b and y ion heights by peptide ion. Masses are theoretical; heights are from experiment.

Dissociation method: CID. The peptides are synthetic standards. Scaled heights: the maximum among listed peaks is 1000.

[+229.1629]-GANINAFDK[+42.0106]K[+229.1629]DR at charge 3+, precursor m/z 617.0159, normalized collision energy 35
* 175.119 -> 20 y1,
* 287.192 -> 10 b1,
* 358.229 -> 10 b2,
* 409.258 -> 280 y4(2+),
* 466.772 -> 10 y5(2+),
* 472.272 -> 80 b3,
* 540.306 -> 20 y6(2+),
* 575.825 -> 30 y7(2+),
* 585.356 -> 60 b4,
* 632.846 -> 10 y8(2+),
* 689.388 -> 20 y9(2+),
* 699.399 -> 50 b5,
* 746.409 -> 30 y10(2+),
* 770.436 -> 50 b6,
* 780.451 -> 40 b10(2+),
* 781.928 -> 30 y11(2+),
* 817.509 -> 30 y4,
* 837.964 -> 1000 b11(2+),
* 917.504 -> 20 b7,
* 932.536 -> 10 y5,
* 1032.531 -> 150 b8

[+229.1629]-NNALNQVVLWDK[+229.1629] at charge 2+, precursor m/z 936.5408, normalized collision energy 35
* 344.213 -> 80 b1,
* 376.276 -> 1000 y1,
* 458.256 -> 200 b2,
* 491.303 -> 340 y2,
* 529.293 -> 350 b3,
* 615.856 -> 20 y8(2+),
* 642.377 -> 310 b4,
* 677.382 -> 640 y3,
* 756.420 -> 300 b5,
* 790.466 -> 690 y4,
* 884.479 -> 470 b6,
* 889.534 -> 620 y5,
* 983.547 -> 570 b7,
* 988.603 -> 300 y6,
* 1082.616 -> 790 b8,
* 1116.661 -> 130 y7,
* 1195.700 -> 550 b9,
* 1230.704 -> 370 y8,
* 1343.788 -> 220 y9,
* 1381.779 -> 170 b10,
* 1414.826 -> 110 y10,
* 1496.806 -> 740 b11,
* 1528.869 -> 40 y11

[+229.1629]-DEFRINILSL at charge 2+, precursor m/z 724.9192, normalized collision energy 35
* 219.134 -> 20 y2,
* 332.218 -> 20 y3,
* 345.197 -> 660 b1,
* 445.750 -> 190 b5(2+),
* 474.240 -> 450 b2,
* 488.303 -> 10 y8(2+),
* 502.772 -> 630 b6(2+),
* 552.824 -> 40 y9(2+),
* 559.345 -> 560 y5,
* 615.856 -> 1000 b8(2+),
* 621.308 -> 140 b3,
* 659.372 -> 930 b9(2+),
* 672.429 -> 70 y6,
* 777.409 -> 80 b4,
* 828.530 -> 70 y7,
* 890.493 -> 40 b5,
* 975.599 -> 670 y8,
* 1004.536 -> 80 b6,
* 1104.641 -> 700 y9,
* 1117.620 -> 110 b7,
* 1230.704 -> 120 b8

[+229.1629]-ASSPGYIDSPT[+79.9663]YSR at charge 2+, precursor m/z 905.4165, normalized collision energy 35
* 262.151 -> 20 y2,
* 301.207 -> 50 b1,
* 388.239 -> 40 b2,
* 425.214 -> 140 y3,
* 475.271 -> 120 b3,
* 509.716 -> 10 y8(2+),
* 572.324 -> 50 b4,
* 606.228 -> 70 y4,
* 619.758 -> 60 y10(2+),
* 629.346 -> 50 b5,
* 668.284 -> 80 y11(2+),
* 703.281 -> 90 y5,
* 711.800 -> 30 y12(2+),
* 755.317 -> 90 y13(2+),
* 790.313 -> 520 y6,
* 792.409 -> 160 b6,
* 905.493 -> 10 b7,
* 1018.424 -> 50 y8,
* 1020.520 -> 1000 b8,
* 1107.552 -> 130 b9,
* 1181.487 -> 20 y9,
* 1204.605 -> 40 b10,
* 1238.509 -> 60 y10,
* 1335.562 -> 80 y11,
* 1385.619 -> 30 b11,
* 1422.594 -> 20 y12,
* 1509.626 -> 40 y13,
* 1548.682 -> 30 b12,
* 1635.714 -> 50 b13

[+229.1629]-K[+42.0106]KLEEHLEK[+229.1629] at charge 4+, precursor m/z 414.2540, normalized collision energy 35
* 188.642 -> 30 y1(2+),
* 264.689 -> 170 b2(2+),
* 300.518 -> 30 b5(3+),
* 309.705 -> 80 y3(2+),
* 321.231 -> 210 b3(2+),
* 346.204 -> 30 b6(3+),
* 376.276 -> 380 y1,
* 378.234 -> 90 y4(2+),
* 383.899 -> 70 b7(3+),
* 385.752 -> 280 b4(2+),
* 400.276 -> 50 b1,
* 426.913 -> 30 b8(3+),
* 442.756 -> 130 y5(2+),
* 450.274 -> 30 b5(2+),
* 505.318 -> 180 y2,
* 507.277 -> 320 y6(2+),
* 518.803 -> 290 b6(2+),
* 528.371 -> 170 b2,
* 563.819 -> 1000 y7(2+),
* 618.402 -> 30 y3

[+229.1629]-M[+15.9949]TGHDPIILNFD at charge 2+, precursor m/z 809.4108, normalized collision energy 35
* 281.113 -> 50 y2,
* 377.206 -> 20 b1,
* 395.156 -> 40 y3,
* 442.710 -> 80 b6(2+),
* 478.253 -> 10 b2,
* 499.252 -> 420 b7(2+),
* 508.240 -> 110 y4,
* 535.275 -> 20 b3,
* 542.277 -> 150 y9(2+),
* 555.794 -> 720 b8(2+),
* 570.788 -> 10 y10(2+),
* 612.336 -> 470 b9(2+),
* 621.324 -> 100 y5,
* 669.358 -> 1000 b10(2+),
* 672.334 -> 110 b4,
* 734.408 -> 30 y6,
* 742.892 -> 970 b11(2+),
* 787.361 -> 430 b5,
* 831.461 -> 170 y7,
* 946.488 -> 30 y8,
* 997.497 -> 250 b7,
* 1083.547 -> 10 y9,
* 1110.582 -> 350 b8,
* 1223.666 -> 120 b9